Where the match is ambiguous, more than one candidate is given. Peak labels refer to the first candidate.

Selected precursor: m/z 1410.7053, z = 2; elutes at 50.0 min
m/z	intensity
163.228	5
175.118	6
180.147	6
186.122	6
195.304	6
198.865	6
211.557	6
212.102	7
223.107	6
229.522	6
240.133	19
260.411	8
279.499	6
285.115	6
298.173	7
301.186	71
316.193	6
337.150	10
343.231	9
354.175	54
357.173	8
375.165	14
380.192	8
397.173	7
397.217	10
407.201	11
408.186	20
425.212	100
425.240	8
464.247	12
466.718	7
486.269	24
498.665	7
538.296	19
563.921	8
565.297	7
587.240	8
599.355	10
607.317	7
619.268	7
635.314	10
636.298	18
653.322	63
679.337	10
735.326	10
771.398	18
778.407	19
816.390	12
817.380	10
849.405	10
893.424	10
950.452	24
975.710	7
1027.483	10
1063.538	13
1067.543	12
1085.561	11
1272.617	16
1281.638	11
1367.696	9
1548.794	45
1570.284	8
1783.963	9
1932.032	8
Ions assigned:
186.122  y2-H2O
223.107  b2-NH3
240.133  b2
301.186  y3
337.150  b3-NH3
354.175  b3
357.173  internal AIGD
397.217  a4
407.201  b4-H2O
408.186  b4-NH3
425.212  b4
464.247  y4
486.269  internal PGIFA
538.296  b5
565.297  y5
599.355  internal PGIFAI
635.314  b6-H2O
636.298  b6-NH3
653.322  b6
679.337  y6
778.407  y7
816.390  b7
893.424  y8
950.452  y9
1027.483  b9-H2O
1063.538  y10
1272.617  b11
1281.638  y12
1548.794  y15
Possible sequences:
1. (+26)-VNNALDYQTNIPGIFAIGDVNTYPGK	likely, 80%
Precursor neutral mass: 2819.396 Da

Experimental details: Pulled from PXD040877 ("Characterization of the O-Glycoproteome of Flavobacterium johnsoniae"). The sample derives from Flavobacterium johnsoniae UW101. Conditions of this sample: strain: UW101; material: soluble fraction; extract: SDS-PAGE gel bands, trypsin digest. The proteins underwent trypsin digestion. Run on Orbitrap Fusion Lumos.